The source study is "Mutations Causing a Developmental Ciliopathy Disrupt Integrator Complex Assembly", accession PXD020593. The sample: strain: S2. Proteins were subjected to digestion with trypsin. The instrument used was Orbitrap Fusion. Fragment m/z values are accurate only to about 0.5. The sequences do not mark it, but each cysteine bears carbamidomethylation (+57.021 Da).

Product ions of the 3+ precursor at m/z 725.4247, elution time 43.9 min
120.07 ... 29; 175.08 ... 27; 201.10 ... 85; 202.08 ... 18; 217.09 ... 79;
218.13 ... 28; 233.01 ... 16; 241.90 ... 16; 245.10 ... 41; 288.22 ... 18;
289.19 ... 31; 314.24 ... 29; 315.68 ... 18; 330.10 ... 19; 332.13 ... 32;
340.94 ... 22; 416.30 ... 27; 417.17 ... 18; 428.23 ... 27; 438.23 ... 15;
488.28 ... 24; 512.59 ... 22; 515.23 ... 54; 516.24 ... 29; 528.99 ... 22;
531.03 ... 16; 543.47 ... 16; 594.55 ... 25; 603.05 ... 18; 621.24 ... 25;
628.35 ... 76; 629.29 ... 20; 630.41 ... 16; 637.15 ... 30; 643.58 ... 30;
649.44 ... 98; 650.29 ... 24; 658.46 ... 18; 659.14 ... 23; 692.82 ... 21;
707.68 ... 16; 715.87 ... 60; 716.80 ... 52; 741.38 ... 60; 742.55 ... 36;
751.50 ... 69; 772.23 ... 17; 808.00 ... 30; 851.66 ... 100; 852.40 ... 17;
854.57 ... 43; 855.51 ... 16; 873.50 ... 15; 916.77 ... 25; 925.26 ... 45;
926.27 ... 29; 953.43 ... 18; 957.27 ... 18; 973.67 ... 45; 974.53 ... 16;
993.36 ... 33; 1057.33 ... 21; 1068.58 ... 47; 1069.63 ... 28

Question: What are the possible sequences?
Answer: DIPFSIANTFDVLLLVIKR
Certainty: 99%

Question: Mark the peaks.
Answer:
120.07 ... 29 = immonium F; 175.08 ... 27 = y1; 201.10 ... 85 = a2; 202.08 ... 18 = ?; 217.09 ... 79 = ?;
218.13 ... 28 = ?; 233.01 ... 16 = ?; 241.90 ... 16 = ?; 245.10 ... 41 = ?; 288.22 ... 18 = ?;
289.19 ... 31 = ?; 314.24 ... 29 = ?; 315.68 ... 18 = ?; 330.10 ... 19 = ?; 332.13 ... 32 = ?;
340.94 ... 22 = ?; 416.30 ... 27 = y3; 417.17 ... 18 = ?; 428.23 ... 27 = ?; 438.23 ... 15 = ?;
488.28 ... 24 = ?; 512.59 ... 22 = ?; 515.23 ... 54 = y4; 516.24 ... 29 = ?; 528.99 ... 22 = ?;
531.03 ... 16 = ?; 543.47 ... 16 = ?; 594.55 ... 25 = ?; 603.05 ... 18 = ?; 621.24 ... 25 = ?;
628.35 ... 76 = y5; 629.29 ... 20 = y5 iso1; 630.41 ... 16 = ?; 637.15 ... 30 = ?; 643.58 ... 30 = ?;
649.44 ... 98 = y17^3+; 650.29 ... 24 = ?; 658.46 ... 18 = ?; 659.14 ... 23 = y11^2+; 692.82 ... 21 = ?;
707.68 ... 16 = ?; 715.87 ... 60 = y12^2+; 716.80 ... 52 = ?; 741.38 ... 60 = y6; 742.55 ... 36 = y6 iso1;
751.50 ... 69 = y13^2+; 772.23 ... 17 = ?; 808.00 ... 30 = y14^2+; 851.66 ... 100 = y15^2+; 852.40 ... 17 = ?;
854.57 ... 43 = y7; 855.51 ... 16 = y7 iso1; 873.50 ... 15 = ?; 916.77 ... 25 = ?; 925.26 ... 45 = y16^2+;
926.27 ... 29 = ?; 953.43 ... 18 = ?; 957.27 ... 18 = ?; 973.67 ... 45 = y17^2+; 974.53 ... 16 = ?;
993.36 ... 33 = ?; 1057.33 ... 21 = ?; 1068.58 ... 47 = y9; 1069.63 ... 28 = y9 iso1

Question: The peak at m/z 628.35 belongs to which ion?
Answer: m/z: 628.35 | Ion: y5 | Description: the last 5 residues (LVIKR), charge 1+